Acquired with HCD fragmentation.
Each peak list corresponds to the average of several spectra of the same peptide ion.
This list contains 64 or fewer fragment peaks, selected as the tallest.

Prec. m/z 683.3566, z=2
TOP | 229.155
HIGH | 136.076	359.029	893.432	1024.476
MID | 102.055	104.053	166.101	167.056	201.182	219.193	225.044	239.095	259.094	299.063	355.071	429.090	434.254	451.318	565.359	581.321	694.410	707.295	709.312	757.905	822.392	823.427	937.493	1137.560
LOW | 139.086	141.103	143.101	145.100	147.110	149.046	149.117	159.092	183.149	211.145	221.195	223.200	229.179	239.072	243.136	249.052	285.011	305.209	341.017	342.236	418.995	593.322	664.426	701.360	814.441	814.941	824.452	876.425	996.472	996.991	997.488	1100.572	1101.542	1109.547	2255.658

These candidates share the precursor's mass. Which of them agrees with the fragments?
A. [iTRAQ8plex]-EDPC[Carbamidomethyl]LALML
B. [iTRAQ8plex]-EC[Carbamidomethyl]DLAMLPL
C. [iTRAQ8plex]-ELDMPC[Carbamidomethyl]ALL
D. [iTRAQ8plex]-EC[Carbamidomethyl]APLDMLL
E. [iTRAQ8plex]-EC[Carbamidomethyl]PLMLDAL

The answer is B, [iTRAQ8plex]-EC[Carbamidomethyl]DLAMLPL.

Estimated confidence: secure
Peaks accounted for: imm. E (102.055), imm. M (104.053), y(2)-H2O+ (211.145), y(2)+ (229.155), cleaved tag (305.209), y(3)+ (342.236), b(1)+ (434.254), b(3)+ (709.312), b(4)+ (822.392), b(5)+ (893.432), a(6)+ (996.472), b(6)+ (1024.476), a(7)+ (1109.547), b(7)+ (1137.560)